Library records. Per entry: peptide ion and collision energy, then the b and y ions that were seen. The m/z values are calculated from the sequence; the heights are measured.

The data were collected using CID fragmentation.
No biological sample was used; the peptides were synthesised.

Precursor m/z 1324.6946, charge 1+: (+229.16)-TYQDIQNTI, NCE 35
#1 1193.600 → 42 [b8]
#2 1092.552 → 44 [b7]
#3 994.484 → 1 [y8]
#4 978.509 → 47 [b6]
#5 850.451 → 44 [b5]
#6 737.367 → 100 [b4]
#7 622.340 → 12 [b3]
#8 494.281 → 6 [b2]

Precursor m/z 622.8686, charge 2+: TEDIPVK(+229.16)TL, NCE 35
#1 1014.640 → 6 [y7]
#2 1012.588 → 2 [b7]
#3 899.613 → 2 [y6]
#4 786.529 → 100 [y5]
#5 689.476 → 2 [y4]
#6 655.330 → 4 [b6]
#7 590.407 → 23 [y3]
#8 572.345 → 3 [y8²⁺]
#9 557.321 → 48 [b8²⁺]
#10 556.261 → 3 [b5]
#11 507.823 → 8 [y7²⁺]
#12 506.797 → 14 [b7²⁺]
#13 459.209 → 33 [b4]
#14 450.310 → 10 [y6²⁺]
#15 393.768 → 11 [y5²⁺]
#16 346.124 → 26 [b3]
#17 345.242 → 1 [y4²⁺]
#18 233.150 → 1 [y2]
#19 231.098 → 6 [b2]

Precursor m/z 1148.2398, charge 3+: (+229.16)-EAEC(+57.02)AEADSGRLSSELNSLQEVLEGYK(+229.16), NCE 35
#1 1934.896 → 2 [b16]
#2 1925.006 → 3 [y15]
#3 1837.974 → 2 [y14]
#4 1821.812 → 4 [b15]
#5 1750.943 → 2 [y13]
#6 1621.900 → 9 [y12]
#7 1605.738 → 3 [b13]
#8 1542.753 → 30 [y26²⁺]
#9 1534.222 → 25 [b26²⁺]
#10 1518.706 → 2 [b12]
#11 1508.816 → 10 [y11]
#12 1507.235 → 4 [y25²⁺]
#13 1452.690 → 17 [b25²⁺]
#14 1442.713 → 13 [y24²⁺]
#15 1424.179 → 39 [b24²⁺]
#16 1405.622 → 3 [b11]
#17 1394.773 → 8 [y10]
#18 1362.698 → 13 [y23²⁺]
#19 1359.658 → 36 [b23²⁺]
#20 1327.180 → 9 [y22²⁺]
#21 1307.741 → 7 [y9]
#22 1303.116 → 27 [b22²⁺]
#23 1262.658 → 28 [y21²⁺]
#24 1253.582 → 57 [b21²⁺]
#25 1249.520 → 3 [b10]
#26 1227.140 → 6 [y20²⁺]
#27 1194.657 → 14 [y8]
#28 1192.499 → 3 [b9]
#29 1189.061 → 29 [b20²⁺]
#30 1169.626 → 74 [y19²⁺]
#31 1126.110 → 32 [y18²⁺]
#32 1125.031 → 18 [b19²⁺]
#33 1105.467 → 100 [b8]
#34 1097.599 → 6 [y17²⁺]
#35 1068.489 → 11 [b18²⁺]
#36 1066.598 → 21 [y7]
#37 1024.973 → 19 [b17²⁺]
#38 1019.549 → 4 [y16²⁺]
#39 990.440 → 10 [b7]
#40 967.952 → 6 [b16²⁺]
#41 963.007 → 2 [y15²⁺]
#42 937.556 → 23 [y6]
#43 919.403 → 23 [b6]
#44 911.410 → 19 [b15²⁺]
#45 846.888 → 3 [b14²⁺]
#46 838.487 → 31 [y5]
#47 803.372 → 3 [b13²⁺]
#48 790.360 → 9 [b5]
#49 759.856 → 3 [b12²⁺]
#50 725.403 → 21 [y4]
#51 719.323 → 7 [b4]
#52 703.314 → 4 [b11²⁺]
#53 597.832 → 5 [y8²⁺]
#54 596.361 → 39 [y3]
#55 559.292 → 12 [b3]
#56 539.339 → 6 [y2]
#57 430.250 → 5 [b2]
#58 376.276 → 11 [y1]
#59 359.213 → 4 [b1]

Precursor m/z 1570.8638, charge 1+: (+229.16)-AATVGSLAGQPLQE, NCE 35
#1 1423.811 → 20 [b13]
#2 1295.752 → 12 [b12]
#3 1182.668 → 2 [b11]
#4 1085.615 → 100 [b10]
#5 999.511 → 1 [y10]
#6 957.557 → 15 [b9]
#7 900.535 → 32 [b8]
#8 829.498 → 22 [b7]
#9 716.414 → 16 [b6]
#10 629.382 → 8 [b5]
#11 572.361 → 9 [b4]
#12 486.256 → 2 [y4]
#13 473.292 → 4 [b3]

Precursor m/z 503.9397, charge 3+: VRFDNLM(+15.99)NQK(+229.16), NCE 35
#1 1006.477 → 2 [b8]
#2 892.435 → 21 [b7]
#3 765.413 → 3 [y4]
#4 745.399 → 35 [b6]
#5 705.872 → 2 [y9²⁺]
#6 632.315 → 16 [b5]
#7 627.821 → 9 [y8²⁺]
#8 618.377 → 51 [y3]
#9 567.772 → 74 [b9²⁺]
#10 554.287 → 5 [y7²⁺]
#11 518.272 → 8 [b4]
#12 503.742 → 1 [b8²⁺]
#13 496.773 → 5 [y6²⁺]
#14 446.721 → 43 [b7²⁺]
#15 439.752 → 19 [y5²⁺]
#16 403.245 → 5 [b3]
#17 383.210 → 36 [y4²⁺]
#18 376.276 → 100 [y1]
#19 373.203 → 9 [b6²⁺]
#20 316.661 → 2 [b5²⁺]
#21 309.692 → 32 [y3²⁺]
#22 256.177 → 6 [b2]
#23 252.671 → 4 [y2²⁺]
#24 188.642 → 1 [y1²⁺]

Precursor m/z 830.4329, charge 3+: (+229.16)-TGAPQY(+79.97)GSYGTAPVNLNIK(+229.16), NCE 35
#1 1505.853 → 3 [y12]
#2 1463.641 → 16 [b12]
#3 1392.603 → 4 [b11]
#4 1291.556 → 3 [b10]
#5 1255.757 → 4 [y10]
#6 1234.534 → 7 [b9]
#7 1198.736 → 1 [y9]
#8 1097.688 → 5 [y8]
#9 1080.040 → 3 [y18²⁺]
#10 1071.471 → 9 [b8]
#11 1051.530 → 4 [y17²⁺]
#12 1026.651 → 100 [y7]
#13 1016.011 → 3 [y16²⁺]
#14 984.439 → 9 [b7]
#15 967.485 → 1 [y15²⁺]
#16 929.598 → 6 [y6]
#17 927.417 → 6 [b6]
#18 903.455 → 2 [y14²⁺]
#19 781.941 → 20 [y13²⁺]
#20 753.430 → 6 [y12²⁺]
#21 716.487 → 15 [y4]
#22 709.914 → 10 [y11²⁺]
#23 684.388 → 7 [b5]
#24 628.382 → 5 [y10²⁺]
#25 603.403 → 35 [y3]
#26 599.871 → 6 [y9²⁺]
#27 556.329 → 3 [b4]
#28 549.348 → 11 [y8²⁺]
#29 513.829 → 63 [y7²⁺]
#30 489.360 → 12 [y2]
#31 459.276 → 12 [b3]
#32 415.768 → 6 [y5²⁺]
#33 388.239 → 1 [b2]
#34 376.276 → 34 [y1]
#35 358.747 → 16 [y4²⁺]
#36 331.218 → 4 [b1]
#37 302.205 → 1 [y3²⁺]

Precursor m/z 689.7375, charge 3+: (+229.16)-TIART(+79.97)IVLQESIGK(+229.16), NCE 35
#1 1215.751 → 16 [y9]
#2 1177.691 → 5 [b8]
#3 1102.667 → 19 [y8]
#4 1064.607 → 5 [b7]
#5 1003.599 → 58 [y7]
#6 965.538 → 1 [b6]
#7 890.514 → 38 [y6]
#8 852.454 → 6 [b5]
#9 846.468 → 22 [b13²⁺]
#10 817.958 → 11 [b12²⁺]
#11 812.455 → 7 [y12²⁺]
#12 776.937 → 3 [y11²⁺]
#13 762.456 → 47 [y5]
#14 761.416 → 21 [b11²⁺]
#15 717.900 → 74 [b10²⁺]
#16 671.440 → 61 [b4]
#17 653.378 → 57 [b9²⁺]
#18 633.413 → 97 [y4]
#19 608.379 → 10 [y9²⁺]
#20 589.349 → 82 [b8²⁺]
#21 551.837 → 3 [y8²⁺]
#22 546.381 → 37 [y3]
#23 532.807 → 75 [b7²⁺]
#24 515.339 → 11 [b3]
#25 502.303 → 73 [y7²⁺]
#26 483.273 → 35 [b6²⁺]
#27 445.761 → 10 [y6²⁺]
#28 444.302 → 11 [b2]
#29 433.297 → 100 [y2]
#30 426.731 → 27 [b5²⁺]
#31 381.732 → 1 [y5²⁺]
#32 376.276 → 53 [y1]
#33 336.224 → 8 [b4²⁺]
#34 331.218 → 8 [b1]
#35 317.210 → 2 [y4²⁺]
#36 273.694 → 10 [y3²⁺]

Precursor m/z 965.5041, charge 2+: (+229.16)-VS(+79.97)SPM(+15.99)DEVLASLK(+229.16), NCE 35
#1 1601.770 → 8 [y12]
#2 1554.732 → 3 [b12]
#3 1441.648 → 2 [b11]
#4 1354.616 → 10 [b10]
#5 1347.739 → 100 [y10]
#6 1283.579 → 57 [b9]
#7 1250.686 → 1 [y9]
#8 1170.495 → 12 [b8]
#9 1103.651 → 12 [y8]
#10 1071.427 → 8 [b7]
#11 988.624 → 73 [y7]
#12 942.384 → 33 [b6]
#13 859.581 → 22 [y6]
#14 827.357 → 4 [b5]
#15 801.388 → 2 [y12²⁺]
#16 760.513 → 29 [y5]
#17 647.429 → 25 [y4]
#18 583.269 → 5 [b3]
#19 576.392 → 24 [y3]
#20 489.360 → 15 [y2]
#21 376.276 → 29 [y1]
#22 329.239 → 14 [b1]

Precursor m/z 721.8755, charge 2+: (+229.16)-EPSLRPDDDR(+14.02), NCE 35
#1 1254.616 → 68 [b9]
#2 1139.589 → 100 [b8]
#3 1084.538 → 10 [y9]
#4 1024.562 → 72 [b7]
#5 987.485 → 1 [y8]
#6 909.536 → 2 [b6]
#7 900.453 → 2 [y7]
#8 812.483 → 7 [b5]
#9 787.369 → 2 [y6]
#10 656.382 → 19 [b4]
#11 631.268 → 10 [y5]
#12 627.812 → 22 [b9²⁺]
#13 570.298 → 9 [b8²⁺]
#14 543.298 → 43 [b3]
#15 534.215 → 11 [y4]
#16 512.785 → 3 [b7²⁺]
#17 494.246 → 3 [y8²⁺]
#18 456.266 → 2 [b2]
#19 455.271 → 1 [b6²⁺]
#20 450.730 → 1 [y7²⁺]
#21 419.188 → 41 [y3]
#22 406.745 → 1 [b5²⁺]
#23 394.188 → 1 [y6²⁺]
#24 359.213 → 24 [b1]
#25 304.162 → 77 [y2]

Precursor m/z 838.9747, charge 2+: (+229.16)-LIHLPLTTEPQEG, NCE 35
#1 1247.756 → 70 [b9]
#2 1221.611 → 2 [y11]
#3 1118.714 → 6 [b8]
#4 1084.552 → 7 [y10]
#5 1017.666 → 8 [b7]
#6 971.468 → 28 [y9]
#7 916.618 → 12 [b6]
#8 874.415 → 5 [y8]
#9 803.534 → 25 [b5]
#10 801.459 → 100 [b12²⁺]
#11 761.331 → 15 [y7]
#12 736.937 → 34 [b11²⁺]
#13 706.481 → 44 [b4]
#14 672.908 → 7 [b10²⁺]
#15 667.851 → 5 [y12²⁺]
#16 660.284 → 4 [y6]
#17 624.382 → 22 [b9²⁺]
#18 611.309 → 3 [y11²⁺]
#19 593.397 → 14 [b3]
#20 559.236 → 5 [y5]
#21 509.337 → 3 [b7²⁺]
#22 458.813 → 5 [b6²⁺]
#23 456.338 → 6 [b2]
#24 430.193 → 41 [y4]
#25 343.254 → 5 [b1]
#26 333.140 → 3 [y3]

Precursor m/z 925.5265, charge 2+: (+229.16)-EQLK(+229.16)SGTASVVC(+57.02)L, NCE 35
#1 1558.921 → 2 [b11]
#2 1459.852 → 2 [b10]
#3 1360.784 → 2 [b9]
#4 1273.752 → 2 [b8]
#5 1250.698 → 1 [y10]
#6 1202.714 → 2 [b7]
#7 1101.667 → 1 [b6]
#8 1044.645 → 2 [b5]
#9 957.613 → 5 [b4]
#10 893.440 → 3 [y9]
#11 806.408 → 2 [y8]
#12 779.964 → 100 [b11²⁺]
#13 730.430 → 69 [b10²⁺]
#14 682.394 → 22 [y11²⁺]
#15 680.895 → 51 [b9²⁺]
#16 637.379 → 17 [b8²⁺]
#17 625.852 → 5 [y10²⁺]
#18 601.861 → 5 [b7²⁺]
#19 600.355 → 3 [b3]
#20 551.337 → 1 [b6²⁺]
#21 487.271 → 3 [b2]
#22 391.201 → 1 [y3]
#23 359.213 → 3 [b1]
#24 292.133 → 2 [y2]

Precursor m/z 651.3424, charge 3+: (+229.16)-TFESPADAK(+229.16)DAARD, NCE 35
#1 1048.515 → 1 [b8]
#2 977.478 → 40 [b7]
#3 975.542 → 2 [y7]
#4 904.505 → 2 [y6]
#5 862.451 → 16 [b6]
#6 831.941 → 12 [b12²⁺]
#7 811.405 → 13 [y13²⁺]
#8 796.422 → 11 [b11²⁺]
#9 760.904 → 100 [b10²⁺]
#10 737.870 → 2 [y12²⁺]
#11 703.390 → 10 [b9²⁺]
#12 694.361 → 11 [b4]
#13 673.349 → 22 [y11²⁺]
#14 629.833 → 47 [y10²⁺]
#15 607.329 → 62 [b3]
#16 581.307 → 3 [y9²⁺]
#17 547.247 → 4 [y5]
#18 545.788 → 7 [y8²⁺]
#19 488.275 → 66 [y7²⁺]
#20 478.286 → 5 [b2]
#21 452.756 → 1 [y6²⁺]
#22 432.220 → 45 [y4]
#23 331.218 → 3 [b1]